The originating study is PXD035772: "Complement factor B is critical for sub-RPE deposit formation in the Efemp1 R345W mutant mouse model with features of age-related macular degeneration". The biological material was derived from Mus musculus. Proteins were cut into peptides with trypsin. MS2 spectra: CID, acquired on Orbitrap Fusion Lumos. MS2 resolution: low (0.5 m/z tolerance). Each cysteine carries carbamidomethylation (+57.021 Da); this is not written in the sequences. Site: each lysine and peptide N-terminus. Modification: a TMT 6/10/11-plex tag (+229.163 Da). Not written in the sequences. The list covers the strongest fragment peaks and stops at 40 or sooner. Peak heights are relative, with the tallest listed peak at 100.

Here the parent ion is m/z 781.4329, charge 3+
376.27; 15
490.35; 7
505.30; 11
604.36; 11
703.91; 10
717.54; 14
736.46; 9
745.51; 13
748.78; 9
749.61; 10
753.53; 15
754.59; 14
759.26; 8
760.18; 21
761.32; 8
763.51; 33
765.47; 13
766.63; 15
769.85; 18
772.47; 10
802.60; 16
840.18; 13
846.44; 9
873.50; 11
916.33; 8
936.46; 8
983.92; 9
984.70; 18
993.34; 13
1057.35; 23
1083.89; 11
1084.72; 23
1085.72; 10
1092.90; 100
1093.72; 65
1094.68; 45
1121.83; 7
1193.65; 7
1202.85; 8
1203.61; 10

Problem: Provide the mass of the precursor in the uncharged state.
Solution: 2341.277 Da = 3 × (m/z − 1.00728).

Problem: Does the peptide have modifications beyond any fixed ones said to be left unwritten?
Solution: Modifications to report: none.

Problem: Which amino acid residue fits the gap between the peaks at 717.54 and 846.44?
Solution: The gap amounts to 128.90; the matching residue is glutamate (E) at residue mass 129.04.

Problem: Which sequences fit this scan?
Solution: {"GSSFQTVSAVFRENLNK": "99%"}

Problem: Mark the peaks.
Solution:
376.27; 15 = y1
490.35; 7 = y2
505.30; 11 = n/a
604.36; 11 = n/a
703.91; 10 = y10^2+
717.54; 14 = y4
736.46; 9 = b5
745.51; 13 = n/a
748.78; 9 = b12^2+
749.61; 10 = n/a
753.53; 15 = y11^2+
754.59; 14 = n/a
759.26; 8 = n/a
760.18; 21 = n/a
761.32; 8 = n/a
763.51; 33 = n/a
765.47; 13 = n/a
766.63; 15 = n/a
769.85; 18 = n/a
772.47; 10 = n/a
802.60; 16 = n/a
840.18; 13 = n/a
846.44; 9 = y5
873.50; 11 = n/a
916.33; 8 = n/a
936.46; 8 = b7
983.92; 9 = b16^2+
984.70; 18 = n/a
993.34; 13 = n/a
1057.35; 23 = n/a
1083.89; 11 = n/a
1084.72; 23 = n/a
1085.72; 10 = n/a
1092.90; 100 = n/a
1093.72; 65 = n/a
1094.68; 45 = n/a
1121.83; 7 = n/a
1193.65; 7 = b10
1202.85; 8 = n/a
1203.61; 10 = n/a

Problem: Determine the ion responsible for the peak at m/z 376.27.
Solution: Ion: y1. m/z: 376.27. Corresponds to the last residue (K), charge 1+.